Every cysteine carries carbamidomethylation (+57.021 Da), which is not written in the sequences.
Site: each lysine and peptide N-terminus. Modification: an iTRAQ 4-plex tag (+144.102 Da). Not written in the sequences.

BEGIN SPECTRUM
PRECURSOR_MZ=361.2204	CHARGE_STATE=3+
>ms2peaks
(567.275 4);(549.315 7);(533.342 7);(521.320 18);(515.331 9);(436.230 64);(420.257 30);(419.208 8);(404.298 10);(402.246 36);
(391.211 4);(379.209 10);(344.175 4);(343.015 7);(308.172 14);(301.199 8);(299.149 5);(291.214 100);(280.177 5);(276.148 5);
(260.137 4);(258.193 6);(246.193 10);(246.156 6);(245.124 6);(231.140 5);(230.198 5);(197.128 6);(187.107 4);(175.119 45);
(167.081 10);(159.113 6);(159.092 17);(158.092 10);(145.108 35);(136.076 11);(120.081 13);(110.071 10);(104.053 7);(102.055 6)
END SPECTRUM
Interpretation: YAGLLEK (prob. 0.99)
Mods: only the fixed ones
Chemical formula: C45[13C]6H84N10[15N]2O13
Precursor error: -2.7 ppm
Share of listed intensity explained: 61%
Bonds covered: 6 of 6
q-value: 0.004
Source protein: Platelet-activating factor acetylhydrolase IB subunit beta (Pafah1b1, P63005)
Protein positions: 47-53
Species: Mus musculus
Order taken from the database: none
Peaks accounted for: y1 = 291.214 | y2 = 420.257 | y3 = 533.342 | b1 = 308.172 | b2 = 379.209 | b3 = 436.230 | b4 = 549.315 | y2-H2O = 402.246 | y3-H2O = 515.331 | a1 = 280.177 | a4 = 521.320 | Imm-E = 102.055 | Imm-Y = 136.076 | cleaved tag = 145.108

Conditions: The sample originates from Mus musculus. Recorded for this sample: material: sperm; itraq mix: Cmtm4 knockout and wild type. Cleavage enzyme: trypsin. Measured on Q Exactive.